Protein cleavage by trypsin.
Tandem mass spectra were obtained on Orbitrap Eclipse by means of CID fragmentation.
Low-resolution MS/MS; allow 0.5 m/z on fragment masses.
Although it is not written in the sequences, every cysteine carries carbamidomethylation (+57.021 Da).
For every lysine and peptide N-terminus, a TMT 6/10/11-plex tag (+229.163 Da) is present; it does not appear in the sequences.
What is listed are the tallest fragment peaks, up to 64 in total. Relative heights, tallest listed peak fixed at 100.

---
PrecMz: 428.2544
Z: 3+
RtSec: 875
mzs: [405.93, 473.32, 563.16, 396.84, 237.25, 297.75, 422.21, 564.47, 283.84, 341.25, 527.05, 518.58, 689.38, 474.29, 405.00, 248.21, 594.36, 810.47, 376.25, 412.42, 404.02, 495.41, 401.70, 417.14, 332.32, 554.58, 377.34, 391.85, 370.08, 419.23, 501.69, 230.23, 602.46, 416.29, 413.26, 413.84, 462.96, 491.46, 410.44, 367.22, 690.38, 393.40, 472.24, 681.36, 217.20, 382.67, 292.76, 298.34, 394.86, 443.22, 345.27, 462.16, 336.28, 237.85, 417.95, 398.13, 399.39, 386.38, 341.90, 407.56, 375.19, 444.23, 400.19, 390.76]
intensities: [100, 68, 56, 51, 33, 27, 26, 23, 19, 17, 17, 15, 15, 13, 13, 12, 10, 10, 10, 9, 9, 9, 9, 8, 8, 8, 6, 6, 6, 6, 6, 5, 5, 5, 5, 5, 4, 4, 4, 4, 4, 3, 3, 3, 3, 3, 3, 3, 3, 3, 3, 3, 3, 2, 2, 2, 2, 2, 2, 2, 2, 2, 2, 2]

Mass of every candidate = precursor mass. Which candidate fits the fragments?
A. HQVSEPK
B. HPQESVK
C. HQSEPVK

Final answer: A, HQVSEPK. The number of matched b and y ions is 16 for A, 5 for B and 7 for C.

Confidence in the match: confident, 99%
Peak labels:
  237.25 y2++
  248.21 b2++
  297.75 b3++
  332.32 b4-H2O++
  341.25 b4++
  345.27 y4++
  367.22 b1
  376.25 y1
  394.86 y5++
  396.84 b5-H2O++
  405.93 b5++
  422.21 precursor-H2O+++
  473.32 y2
  474.29 y2 isotope
  495.41 b2
  594.36 b3
  602.46 y3
  681.36 b4
  689.38 y4
  690.38 y4 isotope
  810.47 b5